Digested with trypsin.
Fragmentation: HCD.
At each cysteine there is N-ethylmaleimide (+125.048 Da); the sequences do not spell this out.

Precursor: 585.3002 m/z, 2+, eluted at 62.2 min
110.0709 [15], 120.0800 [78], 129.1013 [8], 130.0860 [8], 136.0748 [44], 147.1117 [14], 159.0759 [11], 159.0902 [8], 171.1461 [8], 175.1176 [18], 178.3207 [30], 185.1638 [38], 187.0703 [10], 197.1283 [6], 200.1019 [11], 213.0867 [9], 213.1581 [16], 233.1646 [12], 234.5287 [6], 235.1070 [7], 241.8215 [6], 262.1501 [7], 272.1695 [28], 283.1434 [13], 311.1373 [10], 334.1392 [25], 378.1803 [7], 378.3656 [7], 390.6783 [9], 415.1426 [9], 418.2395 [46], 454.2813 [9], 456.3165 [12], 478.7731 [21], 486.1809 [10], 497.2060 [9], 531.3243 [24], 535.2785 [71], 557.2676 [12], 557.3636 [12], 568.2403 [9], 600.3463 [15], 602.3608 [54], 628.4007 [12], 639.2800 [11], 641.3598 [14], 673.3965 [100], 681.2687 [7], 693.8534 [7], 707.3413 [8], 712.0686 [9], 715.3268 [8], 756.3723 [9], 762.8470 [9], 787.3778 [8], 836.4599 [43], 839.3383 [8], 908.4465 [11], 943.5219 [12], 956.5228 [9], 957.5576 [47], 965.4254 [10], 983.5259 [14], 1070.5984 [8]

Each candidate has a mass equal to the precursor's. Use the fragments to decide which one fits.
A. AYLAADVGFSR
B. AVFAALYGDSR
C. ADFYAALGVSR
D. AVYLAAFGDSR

C, sequence ADFYAALGVSR.

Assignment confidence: 99%
Marked peaks: {"120.0800": "immonium F", "136.0748": "immonium Y", "159.0759": "a2", "175.1176": "y1", "187.0703": "b2", "235.1070": "YA internal", "262.1501": "y2", "283.1434": "FY-CO internal", "311.1373": "FY internal", "334.1392": "b3", "418.2395": "y4", "497.2060": "b4", "531.3243": "y5", "568.2403": "b5", "602.3608": "y6", "639.2800": "b6", "673.3965": "y7", "836.4599": "y8", "908.4465": "b9", "983.5259": "y9"}